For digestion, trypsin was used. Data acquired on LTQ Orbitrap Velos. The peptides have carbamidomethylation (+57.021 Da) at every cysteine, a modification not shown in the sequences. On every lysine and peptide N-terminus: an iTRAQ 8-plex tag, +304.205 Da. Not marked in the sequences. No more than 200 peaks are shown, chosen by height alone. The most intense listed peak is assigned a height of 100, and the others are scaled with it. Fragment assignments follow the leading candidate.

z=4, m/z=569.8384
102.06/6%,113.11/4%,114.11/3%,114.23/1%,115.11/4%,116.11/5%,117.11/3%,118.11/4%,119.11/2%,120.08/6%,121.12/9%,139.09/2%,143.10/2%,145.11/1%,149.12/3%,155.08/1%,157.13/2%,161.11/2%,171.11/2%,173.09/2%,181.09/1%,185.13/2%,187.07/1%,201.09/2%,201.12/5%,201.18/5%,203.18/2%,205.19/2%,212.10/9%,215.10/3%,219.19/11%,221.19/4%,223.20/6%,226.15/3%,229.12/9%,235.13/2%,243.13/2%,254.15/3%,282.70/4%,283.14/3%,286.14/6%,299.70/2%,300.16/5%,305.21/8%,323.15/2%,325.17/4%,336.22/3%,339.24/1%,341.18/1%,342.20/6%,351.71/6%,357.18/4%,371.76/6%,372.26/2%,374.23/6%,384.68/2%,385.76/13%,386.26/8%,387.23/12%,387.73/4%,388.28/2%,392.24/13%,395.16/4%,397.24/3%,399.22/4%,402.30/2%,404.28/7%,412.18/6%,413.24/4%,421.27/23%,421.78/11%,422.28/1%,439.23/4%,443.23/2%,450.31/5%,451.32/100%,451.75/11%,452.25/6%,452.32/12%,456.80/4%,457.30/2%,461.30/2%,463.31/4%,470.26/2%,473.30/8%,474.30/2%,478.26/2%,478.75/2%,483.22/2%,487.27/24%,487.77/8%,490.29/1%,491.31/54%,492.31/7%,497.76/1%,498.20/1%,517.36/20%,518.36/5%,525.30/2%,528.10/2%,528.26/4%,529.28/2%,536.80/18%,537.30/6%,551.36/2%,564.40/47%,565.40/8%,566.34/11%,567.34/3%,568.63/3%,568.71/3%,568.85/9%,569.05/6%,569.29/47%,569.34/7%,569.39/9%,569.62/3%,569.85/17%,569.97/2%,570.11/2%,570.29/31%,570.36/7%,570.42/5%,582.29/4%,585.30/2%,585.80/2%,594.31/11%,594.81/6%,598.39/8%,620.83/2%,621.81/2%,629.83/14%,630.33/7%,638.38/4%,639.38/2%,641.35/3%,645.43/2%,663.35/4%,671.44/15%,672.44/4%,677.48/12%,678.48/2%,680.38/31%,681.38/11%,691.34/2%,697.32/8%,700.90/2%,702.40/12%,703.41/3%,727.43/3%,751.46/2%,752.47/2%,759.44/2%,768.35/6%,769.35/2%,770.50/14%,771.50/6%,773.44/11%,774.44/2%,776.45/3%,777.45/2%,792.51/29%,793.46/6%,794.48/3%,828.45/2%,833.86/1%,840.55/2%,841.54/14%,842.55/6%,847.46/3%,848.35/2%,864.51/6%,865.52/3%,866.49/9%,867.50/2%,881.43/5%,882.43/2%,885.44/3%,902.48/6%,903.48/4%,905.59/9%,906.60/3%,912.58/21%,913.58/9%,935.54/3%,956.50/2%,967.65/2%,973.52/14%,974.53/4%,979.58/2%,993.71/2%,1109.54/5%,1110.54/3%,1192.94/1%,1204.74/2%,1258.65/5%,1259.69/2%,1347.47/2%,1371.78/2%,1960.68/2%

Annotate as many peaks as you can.
102.06: imm. E, 113.11: reporter ion, 114.11: reporter ion, 115.11: reporter ion, 116.11: reporter ion, 117.11: reporter ion, 118.11: reporter ion, 119.11: reporter ion, 121.12: reporter ion, 282.70: y2^2, 283.14: internal-PNA, 286.14: internal-AVD, 300.16: internal-EAV, 305.21: cleaved tag, 339.24: y3^2, 342.20: internal-LID, 357.18: internal-AVDA, 392.24: b1, 399.22: internal-VDAL, 412.18: internal-PNAE, 413.24: internal-DALI, 451.32: y1, 452.32: y1+i, 463.31: a2, 473.30: b2-H2O, 474.30: b2-H2O+i, 483.22: internal-PNAEA, 491.31: b2, 492.31: b2+i, 564.40: y2, 565.40: y2+i, 582.29: internal-PNAEAV, 677.48: y3, 678.48: y3+i, 702.40: b4, 703.41: b4+i, 759.44: parent^3, 773.44: b5, 774.44: b5+i, 792.51: y4, 902.48: b6, 903.48: b6+i, 905.59: y5, 906.60: y5+i, 956.50: b7-NH3, 973.52: b7, 974.53: b7+i, 1204.74: y8, 1258.65: b10

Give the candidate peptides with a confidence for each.
SVPNAEAVDALIDLIK (99%)